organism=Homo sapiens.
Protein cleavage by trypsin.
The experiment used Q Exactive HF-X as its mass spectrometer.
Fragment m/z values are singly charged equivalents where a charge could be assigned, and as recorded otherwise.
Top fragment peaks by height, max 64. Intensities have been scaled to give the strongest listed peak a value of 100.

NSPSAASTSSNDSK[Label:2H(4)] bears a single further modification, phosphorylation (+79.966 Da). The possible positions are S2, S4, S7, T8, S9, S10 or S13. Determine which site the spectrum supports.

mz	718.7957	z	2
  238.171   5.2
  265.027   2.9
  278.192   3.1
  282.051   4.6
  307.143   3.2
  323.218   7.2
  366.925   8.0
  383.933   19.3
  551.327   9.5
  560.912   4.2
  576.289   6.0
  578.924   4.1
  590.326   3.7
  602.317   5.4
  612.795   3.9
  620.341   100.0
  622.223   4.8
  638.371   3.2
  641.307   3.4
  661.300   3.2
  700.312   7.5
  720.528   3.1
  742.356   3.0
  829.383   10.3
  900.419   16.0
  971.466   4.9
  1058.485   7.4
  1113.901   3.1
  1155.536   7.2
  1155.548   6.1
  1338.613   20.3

The site is S2, and the peptide is written NS[Phospho]PSAASTSSNDSK[Label:2H(4)]. S2, not S4, is consistent with b2 at 282.051, y11 at 1058.485 and y12 at 1155.548. Looking at y8 at 829.383, y9 at 900.419 and y11 at 1058.485, the match is with S2, not with S7. Judged by y8 at 829.383, y9 at 900.419 and y11 at 1058.485, the fit is to S2 and not to T8.

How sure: 0.99
Peaks accounted for: 238.171 -> y2 +SK[Label:2H(4)]; 641.307 -> y6; 742.356 -> y7 +T; 829.383 -> y8 +S; 900.419 -> y9 +A; 971.466 -> y10 +A; 1058.485 -> y11 +S; 1155.548 -> y12 +P; 282.051 -> b2 +NS[Phospho]; 612.795 -> y13-H3PO4²⁺; 265.027 -> b2-NH3